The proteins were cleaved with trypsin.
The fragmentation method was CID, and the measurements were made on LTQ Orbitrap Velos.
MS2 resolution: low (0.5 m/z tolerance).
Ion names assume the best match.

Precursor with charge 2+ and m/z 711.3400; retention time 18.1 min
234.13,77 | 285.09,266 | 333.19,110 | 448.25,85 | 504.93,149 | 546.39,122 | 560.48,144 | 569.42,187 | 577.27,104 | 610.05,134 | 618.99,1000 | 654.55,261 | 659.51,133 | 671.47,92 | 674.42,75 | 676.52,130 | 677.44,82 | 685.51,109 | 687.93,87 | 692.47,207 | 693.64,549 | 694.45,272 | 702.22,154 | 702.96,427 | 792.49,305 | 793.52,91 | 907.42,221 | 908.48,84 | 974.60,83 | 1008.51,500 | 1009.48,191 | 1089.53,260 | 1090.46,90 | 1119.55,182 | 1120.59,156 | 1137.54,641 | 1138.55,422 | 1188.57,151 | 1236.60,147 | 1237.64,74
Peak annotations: 234.13 is y2+, 333.19 is y3+, 448.25 is y4+, 577.27 is y5+, 792.49 is y7+, 907.42 is y8+, 1008.51 is y9+, 504.93 is y9++, 1137.54 is y10+, 569.42 is y10++, 1236.60 is y11+, 618.99 is y11++, 654.55 is y12++, 285.09 is b3+, 974.60 is b9+, 1089.53 is b10+, 1188.57 is b11+, 1119.55 is y10-H2O+, 610.05 is y11-H2O++, 702.22 is precursor-H2O++, 793.52 is y7+ 13C, 908.48 is y8+ 13C, 1009.48 is y9+ 13C, 1090.46 is b10+ 13C, 1120.59 is y10-H2O+ 13C, 1138.55 is y10+ 13C, 1237.64 is y11+ 13C
Assignment: NAVETDSKEDVSK
Chance of being right: 0.99
Alternative assignments: none close
Elemental formula: C57H96N16O26
Monoisotopic mass: 1420.6682 Da
Precursor mass error: -1.9 ppm
Backbone bonds with an ion: 10 of 12
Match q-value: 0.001
Neutral mass: 1420.665 Da